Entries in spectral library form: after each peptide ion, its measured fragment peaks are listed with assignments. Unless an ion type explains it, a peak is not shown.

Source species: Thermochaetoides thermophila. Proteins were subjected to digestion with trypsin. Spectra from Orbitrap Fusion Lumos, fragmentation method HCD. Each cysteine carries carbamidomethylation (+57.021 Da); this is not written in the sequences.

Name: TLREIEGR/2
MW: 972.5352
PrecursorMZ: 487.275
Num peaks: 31
187.14 518 a(2)
197.13 17 b(2)-H2O
214.13 18 y(2)-H2O
215.11 107 y(2)-NH3
215.14 123 b(2)
232.14 999 y(2)
343.17 18 y(3)-H2O
344.16 24 y(3)-NH3
354.21 47 b(3)-NH3
361.18 77 y(3)
371.24 111 b(3)
371.70 68 y(6)-NH3(2+)
380.21 82 y(6)(2+)
428.24 56 y(7)-NH3(2+)
436.75 47 y(7)(2+)
456.26 25 y(4)-H2O
472.29 42 a(4)
474.27 157 y(4)
478.27 140 precursor-H2O(2+)
478.76 245 precursor-NH3(2+)
483.26 49 b(4)-NH3
500.28 99 b(4)
585.30 50 y(5)-H2O
585.37 65 a(5)
603.31 341 y(5)
613.37 142 b(5)
714.42 174 a(6)
742.40 991 b(6)
771.44 45 a(7)
799.43 199 b(7)
855.47 61 y(7)-NH3
Conf.: confident, 99%

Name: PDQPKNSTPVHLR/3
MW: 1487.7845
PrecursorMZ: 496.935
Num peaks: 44
185.09 77 a(2)
197.13 21 int PV
213.09 160 b(2)
213.13 50 y(3)(2+)
226.15 92 int PK
244.09 29 int DQ
288.20 57 y(2)
311.19 284 y(5)(2+)
313.15 32 a(3)
331.67 23 b(6)-H2O(2+)
334.19 19 int PVH
340.20 25 int PKN
340.67 24 b(6)(2+)
341.15 217 b(3)
361.72 18 y(6)(2+)
384.19 19 b(7)(2+)
408.23 34 y(3)-NH3
425.26 263 y(3)
425.71 52 b(8)-H2O(2+)
434.71 24 b(8)(2+)
438.20 31 b(4)
491.26 38 precursor-NH3(3+)
524.33 127 y(4)
526.30 30 y(9)(2+)
528.28 43 int PKNST
566.29 21 b(5)
574.83 169 y(10)(2+)
604.36 42 y(5)-NH3
621.38 999 y(5)
629.85 71 y(11)-H2O(2+)
630.35 87 y(11)-NH3(2+)
662.32 17 b(6)-H2O
680.33 27 b(6)
687.86 21 y(12)-NH3(2+)
696.37 62 y(12)(2+)
722.43 56 y(6)
767.37 22 b(7)
809.46 74 y(7)
850.40 29 b(8)-H2O
851.40 23 b(8)-NH3
868.41 65 b(8)
923.50 113 y(8)
1051.60 20 y(9)
1148.65 25 y(10)
Conf.: confident, 99%

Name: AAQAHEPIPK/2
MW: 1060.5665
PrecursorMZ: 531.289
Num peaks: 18
226.15 160 y(2)-H2O
244.17 999 y(2)
267.11 45 int HE
271.14 165 b(3)
451.25 108 y(8)-H2O(2+)
451.74 203 y(8)-NH3(2+)
454.30 127 y(4)
477.25 59 int HEPI
479.23 112 b(5)
495.77 115 y(9)(2+)
522.78 55 precursor-NH3(2+)
608.28 361 b(6)
705.33 108 b(7)
720.40 122 y(6)
790.42 87 a(8)
791.44 172 y(7)
818.41 602 b(8)
919.50 75 y(8)
Conf.: confident, 99%

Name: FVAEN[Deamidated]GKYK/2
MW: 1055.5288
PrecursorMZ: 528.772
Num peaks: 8
219.15 861 a(2)
247.14 251 b(2)
495.29 139 y(4)
610.32 157 y(5)
739.36 129 y(6)
792.38 95 y(7)-H2O
810.40 999 y(7)
909.47 104 y(8)
Conf.: confident, 99%

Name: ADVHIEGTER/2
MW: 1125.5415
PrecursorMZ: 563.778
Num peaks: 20
187.07 42 b(2)
209.14 65 int VH-CO
223.15 69 int HI-CO
237.13 132 int VH
243.13 153 int IE
251.15 70 int HI
350.22 63 int VHI
395.20 159 a(4)
421.21 999 y(7)(2+)
423.20 367 b(4)
462.23 237 y(4)
470.75 565 y(8)(2+)
508.29 69 a(5)
528.26 71 y(9)(2+)
536.28 152 b(5)
554.77 73 precursor-H2O(2+)
591.27 686 y(5)
665.32 47 b(6)
704.36 998 y(6)
841.41 326 y(7)
Conf.: confident, 99%

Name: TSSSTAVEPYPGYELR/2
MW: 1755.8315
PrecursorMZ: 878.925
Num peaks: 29
189.09 22 b(2)
242.11 23 int STA-H2O
258.11 58 b(3)-H2O
260.12 12 int STA
288.20 49 y(2)
345.14 43 b(4)-H2O
347.15 31 int SSTA
417.25 13 y(3)
446.19 14 b(5)-H2O
447.19 20 int PGYE
481.20 51 int YPGY
517.22 56 b(6)-H2O
535.24 33 b(6)
616.29 26 b(7)-H2O
634.30 17 b(7)
637.33 12 y(5)
717.35 30 y(6)-NH3
734.38 175 y(6)
745.33 18 b(8)-H2O
897.45 36 y(7)
977.47 13 y(8)-NH3
994.50 999 y(8)
1105.53 90 y(9)-H2O
1123.54 479 y(9)
1222.61 354 y(10)
1293.65 184 y(11)
1394.69 60 y(12)
1481.73 29 y(13)
1568.76 22 y(14)
Conf.: confident, 99%